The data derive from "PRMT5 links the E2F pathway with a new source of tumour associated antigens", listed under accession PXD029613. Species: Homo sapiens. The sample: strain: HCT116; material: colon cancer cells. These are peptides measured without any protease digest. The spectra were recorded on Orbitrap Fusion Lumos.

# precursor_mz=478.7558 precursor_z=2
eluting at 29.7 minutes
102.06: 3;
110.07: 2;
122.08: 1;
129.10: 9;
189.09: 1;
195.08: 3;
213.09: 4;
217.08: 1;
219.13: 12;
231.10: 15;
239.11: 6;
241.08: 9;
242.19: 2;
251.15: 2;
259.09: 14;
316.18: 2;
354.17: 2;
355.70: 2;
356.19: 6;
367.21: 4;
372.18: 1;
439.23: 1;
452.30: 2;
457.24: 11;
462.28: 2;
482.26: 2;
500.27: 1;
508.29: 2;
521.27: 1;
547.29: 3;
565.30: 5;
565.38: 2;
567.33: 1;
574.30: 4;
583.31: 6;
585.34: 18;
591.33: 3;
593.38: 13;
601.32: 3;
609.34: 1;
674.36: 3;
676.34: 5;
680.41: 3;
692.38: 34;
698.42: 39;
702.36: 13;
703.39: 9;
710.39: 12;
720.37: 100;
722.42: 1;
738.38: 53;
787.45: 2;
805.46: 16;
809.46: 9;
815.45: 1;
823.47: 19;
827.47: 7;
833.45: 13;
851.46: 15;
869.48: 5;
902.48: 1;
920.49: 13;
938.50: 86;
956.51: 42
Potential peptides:
  EELKTHIS, 0.99
PTMs: none; Chemical formula: C41H69N11O15; Share of listed intensity explained: 63%; Backbone bonds with an ion: 7 of 7; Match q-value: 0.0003; Protein's organism: Homo sapiens; Precursor neutral mass: 955.497 Da
Ions assigned: a1 (102.06), H immonium (110.07), y2 (219.13), a2 (231.10), int(TH) (239.11), b2-H2O (241.08), int(LK) (242.19), int(HI) (251.15), b2 (259.09), b3-H2O (354.17), y3 (356.19), int(KTH) (367.21), b3 (372.18), y4-H2O (439.23), y4 (457.24), b4-H2O (482.26), b4 (500.27), y5-H2O (567.33), b5-H2O (583.31), y5 (585.34), b5 (601.32), y6-H2O (680.41), y6 (698.42), a6 (710.39), b6-H2O (720.37), b6 (738.38), y7-H2O (809.46), a7 (823.47), y7 (827.47), b7-H2O (833.45), b7 (851.46), precursor (956.51)